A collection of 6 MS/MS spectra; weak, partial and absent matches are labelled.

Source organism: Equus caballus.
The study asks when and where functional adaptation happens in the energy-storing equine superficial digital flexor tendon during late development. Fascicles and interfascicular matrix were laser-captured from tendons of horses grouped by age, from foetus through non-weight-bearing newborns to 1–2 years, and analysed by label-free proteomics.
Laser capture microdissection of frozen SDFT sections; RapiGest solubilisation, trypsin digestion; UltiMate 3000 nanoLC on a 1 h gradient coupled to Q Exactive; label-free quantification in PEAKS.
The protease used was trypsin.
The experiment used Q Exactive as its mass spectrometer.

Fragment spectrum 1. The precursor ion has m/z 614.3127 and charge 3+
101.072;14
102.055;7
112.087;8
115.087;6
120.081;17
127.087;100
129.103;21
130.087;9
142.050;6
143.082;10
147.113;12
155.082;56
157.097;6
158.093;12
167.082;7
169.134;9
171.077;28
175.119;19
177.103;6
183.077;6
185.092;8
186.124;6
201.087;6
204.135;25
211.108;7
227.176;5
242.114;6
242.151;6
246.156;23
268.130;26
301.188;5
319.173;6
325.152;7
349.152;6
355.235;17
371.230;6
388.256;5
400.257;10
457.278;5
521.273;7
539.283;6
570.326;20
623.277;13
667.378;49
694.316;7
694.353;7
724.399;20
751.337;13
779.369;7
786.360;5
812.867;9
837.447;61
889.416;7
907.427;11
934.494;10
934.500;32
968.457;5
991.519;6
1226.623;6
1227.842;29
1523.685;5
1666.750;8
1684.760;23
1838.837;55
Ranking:
#1 VGPP[+15.9949]GPSGNAGPP[+15.9949]GPP[+15.9949]GPVGK, 65%
#2 something else, 35%
Assignments: a2 = 129.103, y1-17 = 130.087, y1 = 147.113, b2 = 157.097, y2-18 = 186.124, y2 = 204.135, internal GPS = 242.114, internal GPP[+15.9949] = 268.130, internal GPP[+15.9949]G = 325.152, y4 = 400.257, y5 = 457.278, b6 = 521.273, y6 = 570.326, y7 = 667.378, y8 = 724.399, b9 = 779.369, y9 = 837.447, b11-18 = 889.416, b11 = 907.427, y10 = 934.500, y11 = 991.519

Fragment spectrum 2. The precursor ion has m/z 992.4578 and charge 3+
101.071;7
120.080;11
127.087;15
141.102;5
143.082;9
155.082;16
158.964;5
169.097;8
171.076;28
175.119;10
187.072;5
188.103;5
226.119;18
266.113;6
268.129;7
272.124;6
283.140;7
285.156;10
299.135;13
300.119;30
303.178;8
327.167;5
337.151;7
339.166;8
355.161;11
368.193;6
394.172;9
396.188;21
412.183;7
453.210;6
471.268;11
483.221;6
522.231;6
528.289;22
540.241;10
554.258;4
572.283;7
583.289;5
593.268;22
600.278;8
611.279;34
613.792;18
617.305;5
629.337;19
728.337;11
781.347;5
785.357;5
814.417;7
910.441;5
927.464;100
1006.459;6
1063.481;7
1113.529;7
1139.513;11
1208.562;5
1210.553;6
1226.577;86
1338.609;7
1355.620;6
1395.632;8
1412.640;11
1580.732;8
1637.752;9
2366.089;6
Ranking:
#1 GPP[+15.9949]GASGAP[+15.9949]GPQGFQGPAGEP[+15.9949]GEP[+15.9949]GQTGPAGAR, 70%
#2 something else, 30%
Assignments: immonium Q = 101.071, immonium F = 120.080, a2 = 127.087, internal PA-28 = 141.102, internal P[+15.9949]G-28 = 143.082, b2 = 155.082, internal PA = 169.097, internal P[+15.9949]G = 171.076, y1 = 175.119, internal GE = 187.072, internal PQ = 226.119, b3 = 268.129, internal GPQ = 283.140, internal P[+15.9949]GQ = 299.135, internal GEP[+15.9949] = 300.119, y3 = 303.178, internal TGPA = 327.167, internal PP[+15.9949]GA = 339.166, internal PAGE = 355.161, a5 = 368.193, b5 = 396.188, internal P[+15.9949]GPQG = 453.210, y5 = 471.268, b6 = 483.221, b7-18 = 522.231, y6 = 528.289, b7 = 540.241, internal P[+15.9949]GQTGP = 554.258, a8 = 583.289, b8-18 = 593.268, internal P[+15.9949]GPQGF = 600.278, b8 = 611.279, y13^2 = 613.792, y7 = 629.337, b10 = 781.347, y9 = 814.417, y10-17 = 910.441, y10 = 927.464, b12 = 1006.459, b13 = 1063.481, y12 = 1113.529, y13-18 = 1208.562, b14 = 1210.553, y13 = 1226.577, b15 = 1338.609, y14 = 1355.620, b16 = 1395.632, y15 = 1412.640, y17 = 1580.732, y18 = 1637.752

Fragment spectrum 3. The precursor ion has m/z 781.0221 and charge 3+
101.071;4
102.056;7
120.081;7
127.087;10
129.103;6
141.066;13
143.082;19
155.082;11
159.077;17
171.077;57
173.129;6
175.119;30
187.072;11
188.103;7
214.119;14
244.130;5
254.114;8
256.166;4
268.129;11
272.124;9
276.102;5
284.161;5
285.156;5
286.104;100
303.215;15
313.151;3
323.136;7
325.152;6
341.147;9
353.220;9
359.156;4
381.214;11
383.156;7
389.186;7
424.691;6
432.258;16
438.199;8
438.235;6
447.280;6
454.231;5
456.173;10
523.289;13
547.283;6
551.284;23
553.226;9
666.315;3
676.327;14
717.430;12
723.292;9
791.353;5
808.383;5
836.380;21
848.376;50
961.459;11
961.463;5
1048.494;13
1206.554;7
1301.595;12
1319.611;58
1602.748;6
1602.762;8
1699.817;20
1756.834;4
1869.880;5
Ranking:
#1 GEP[+15.9949]GDP[+15.9949]GPP[+15.9949]GLP[+15.9949]GTSIGDEDEKR, 50%
#2 GEPGDP[+15.9949]GP[+15.9949]P[+15.9949]GLP[+15.9949]GTSIGDEDEKR, 20%
#3 something else, 30%
Assignments for the leading candidate: immonium E = 102.056, a2 = 159.077, y1 = 175.119, b2 = 187.072, internal P[+15.9949]GP = 268.129, a3 = 272.124, internal P[+15.9949]GL = 284.161, internal P[+15.9949]GD = 286.104, y2 = 303.215, internal GPP[+15.9949]G = 325.152, internal P[+15.9949]GTS = 359.156, internal PP[+15.9949]GL = 381.214, internal DP[+15.9949]GP = 383.156, y7^2 = 424.691, y3 = 432.258, internal P[+15.9949]GPP[+15.9949]G = 438.199, internal P[+15.9949]GLP[+15.9949]G = 454.231, internal P[+15.9949]GDP[+15.9949]G = 456.173, y4 = 547.283, internal P[+15.9949]GPP[+15.9949]GL = 551.284, internal P[+15.9949]GDP[+15.9949]GP = 553.226, y5 = 676.327, y6 = 791.353, y7 = 848.376, y8 = 961.459, y9 = 1048.494, y11 = 1206.554, y12-18 = 1301.595, y12 = 1319.611, y15 = 1602.762, y16 = 1699.817, y17 = 1756.834, y18 = 1869.880

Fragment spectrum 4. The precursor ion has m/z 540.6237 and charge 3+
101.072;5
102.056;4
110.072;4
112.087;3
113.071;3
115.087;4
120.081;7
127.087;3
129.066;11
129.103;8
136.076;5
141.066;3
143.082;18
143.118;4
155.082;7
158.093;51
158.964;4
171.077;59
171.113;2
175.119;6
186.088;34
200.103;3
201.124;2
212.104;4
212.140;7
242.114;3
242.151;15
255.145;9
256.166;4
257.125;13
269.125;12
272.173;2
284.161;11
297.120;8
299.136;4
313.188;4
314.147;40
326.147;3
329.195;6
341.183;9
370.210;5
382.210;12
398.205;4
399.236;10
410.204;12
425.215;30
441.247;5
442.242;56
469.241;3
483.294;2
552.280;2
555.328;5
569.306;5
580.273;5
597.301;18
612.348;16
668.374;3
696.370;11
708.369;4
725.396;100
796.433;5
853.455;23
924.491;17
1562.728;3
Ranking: no peptide assigned

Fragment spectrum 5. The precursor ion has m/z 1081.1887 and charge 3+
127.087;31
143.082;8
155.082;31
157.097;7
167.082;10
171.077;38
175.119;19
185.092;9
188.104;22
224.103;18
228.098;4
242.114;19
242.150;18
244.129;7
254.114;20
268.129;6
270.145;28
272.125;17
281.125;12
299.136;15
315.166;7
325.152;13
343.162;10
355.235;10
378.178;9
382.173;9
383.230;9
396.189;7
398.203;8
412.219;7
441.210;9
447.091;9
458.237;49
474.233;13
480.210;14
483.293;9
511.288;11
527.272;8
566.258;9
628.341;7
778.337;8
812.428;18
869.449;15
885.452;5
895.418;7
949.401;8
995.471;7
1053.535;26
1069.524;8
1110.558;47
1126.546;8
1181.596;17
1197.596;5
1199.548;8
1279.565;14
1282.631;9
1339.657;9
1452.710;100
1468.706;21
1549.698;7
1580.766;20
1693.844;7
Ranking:
#1 GPSGPP[+15.9949]GP[+15.9949]DGNKGEP[+15.9949]GVLGAP[+15.9949]GTAGPSGPSGLPGER, 70%
#2 something else, 30%
Assignments: a2 = 127.087, internal P[+15.9949]G-28 = 143.082, b2 = 155.082, internal GV = 157.097, internal PS-18 = 167.082, internal P[+15.9949]G = 171.077, y1 = 175.119, internal PS = 185.092, b3-18 = 224.103, b3 = 242.114, internal LGA = 242.150, internal P[+15.9949]GT-18 = 254.114, internal GPP[+15.9949] = 268.129, internal P[+15.9949]GV = 270.145, internal P[+15.9949]GT = 272.125, b4-18 = 281.125, b4 = 299.136, internal KGE = 315.166, internal GPP[+15.9949]G = 325.152, internal AP[+15.9949]GT = 343.162, b5-18 = 378.178, internal P[+15.9949]GVL = 383.230, b5 = 396.189, y8-17^2 = 398.203, y4-17 = 441.210, y4 = 458.237, internal P[+15.9949]GVLGA = 511.288, y11^2 = 527.272, b7 = 566.258, y6 = 628.341, y8 = 812.428, y9 = 869.449, b20^2 = 895.418, y11 = 1053.535, y12 = 1110.558, y13 = 1181.596, b14 = 1279.565, y14 = 1282.631, y15 = 1339.657, y16 = 1452.710, y18 = 1580.766, y19 = 1693.844

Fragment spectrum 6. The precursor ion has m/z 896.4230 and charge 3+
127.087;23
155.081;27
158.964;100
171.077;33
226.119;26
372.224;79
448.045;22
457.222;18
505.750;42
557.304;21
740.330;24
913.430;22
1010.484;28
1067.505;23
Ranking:
#1 GAPGDRGEP[+15.9949]GPP[+15.9949]GPAGFAGPP[+15.9949]GADGQPGAK, 30%
#2 something else, 70%
Assignments: internal PG-28 = 127.087, internal PG = 155.081, internal P[+15.9949]G = 171.077, b3 = 226.119, y4 = 372.224, y10^2 = 457.222, y11^2 = 505.750, y6 = 557.304, b8 = 740.330, y10 = 913.430, y11 = 1010.484, y12 = 1067.505